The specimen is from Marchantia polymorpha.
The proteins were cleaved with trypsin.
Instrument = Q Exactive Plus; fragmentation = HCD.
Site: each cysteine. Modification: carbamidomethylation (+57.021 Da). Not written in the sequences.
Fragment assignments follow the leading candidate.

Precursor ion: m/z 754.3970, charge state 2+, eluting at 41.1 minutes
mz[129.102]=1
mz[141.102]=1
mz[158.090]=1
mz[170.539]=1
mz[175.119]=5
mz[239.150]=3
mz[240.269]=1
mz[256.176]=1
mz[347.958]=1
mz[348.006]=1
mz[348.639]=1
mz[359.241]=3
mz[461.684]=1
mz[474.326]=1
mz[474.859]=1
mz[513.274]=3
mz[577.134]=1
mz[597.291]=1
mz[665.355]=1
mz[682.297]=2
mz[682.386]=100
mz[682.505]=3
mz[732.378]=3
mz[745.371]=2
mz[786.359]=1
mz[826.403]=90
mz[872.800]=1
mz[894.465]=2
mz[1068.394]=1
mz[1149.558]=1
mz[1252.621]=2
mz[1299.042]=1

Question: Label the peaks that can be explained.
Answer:
y1-NH3	158.090
y1	175.119
b2-NH3	239.150
b2	256.176
y3	359.241
b4	513.274
b5-NH3	597.291
y6-NH3	665.355
y6	682.386
b7	826.403
y8	894.465
b10	1149.558
y11	1252.621

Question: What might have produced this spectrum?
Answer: VRQETPDPPEALR - almost certain, 99%